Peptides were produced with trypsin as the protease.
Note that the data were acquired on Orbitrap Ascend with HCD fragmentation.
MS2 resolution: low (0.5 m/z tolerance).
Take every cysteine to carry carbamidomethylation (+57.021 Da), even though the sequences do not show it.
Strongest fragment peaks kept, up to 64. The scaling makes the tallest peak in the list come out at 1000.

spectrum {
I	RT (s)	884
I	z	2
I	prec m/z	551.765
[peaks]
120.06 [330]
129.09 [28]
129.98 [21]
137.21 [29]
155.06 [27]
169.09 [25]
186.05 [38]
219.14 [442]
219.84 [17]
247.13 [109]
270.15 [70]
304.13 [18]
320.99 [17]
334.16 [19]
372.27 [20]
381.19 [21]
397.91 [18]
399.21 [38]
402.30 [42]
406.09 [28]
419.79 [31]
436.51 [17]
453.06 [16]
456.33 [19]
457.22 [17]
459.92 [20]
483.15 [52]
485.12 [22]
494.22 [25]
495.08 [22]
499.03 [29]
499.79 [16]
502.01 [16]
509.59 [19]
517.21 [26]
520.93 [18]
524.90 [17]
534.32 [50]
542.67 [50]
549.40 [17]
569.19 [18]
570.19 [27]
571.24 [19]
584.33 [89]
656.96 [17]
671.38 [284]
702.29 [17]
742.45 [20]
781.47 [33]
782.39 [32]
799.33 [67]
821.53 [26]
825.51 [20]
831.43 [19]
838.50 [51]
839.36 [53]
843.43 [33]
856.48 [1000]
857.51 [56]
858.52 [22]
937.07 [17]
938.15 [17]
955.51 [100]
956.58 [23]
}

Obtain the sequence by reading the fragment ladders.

The uncharged mass of the precursor at m/z 551.765 (2+) is 1101.515 Da.

We read the y series from the C-terminus, starting from water plus a proton (19.018):
y? 155.06: +136.04 = a gap that this step does not resolve
y? 270.15: +115.09 = D
y? 399.21: +129.06 = E
y? 584.33: +185.12 = a gap, perhaps A + N, or G + K/Q
y? 671.38: +87.05 = S
y? 799.33: +127.95 = K/Q
y? 856.48: +57.15 = G
y? 955.51: +99.03 = V
Final y -> MH+: 147.01 = F

These singly charged ions give only part of the sequence: FVG(K/Q)S[gap 185.12]ED[gap 136.04].

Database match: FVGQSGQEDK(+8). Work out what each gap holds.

185.12 Da is GQ, whose residues add up to 185.080.
136.04 Da is K(+8), whose residues add up to 136.109.
The whole peptide comes to 1101.518 Da, against 1101.515 measured.

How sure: confident, 99%
Marked peaks: 155.06: y1, 270.15: y2, 399.21: y3, 584.33: y5, 671.38: y6, 799.33: y7, 856.48: y8, 955.51: y9, 247.13: b2, 137.21: y1-18, 381.19: y3-18, 781.47: y7-18, 838.50: y8-18, 839.36: y8-17, 219.14: a2, 857.51: y8 M+1, 956.58: y9 M+1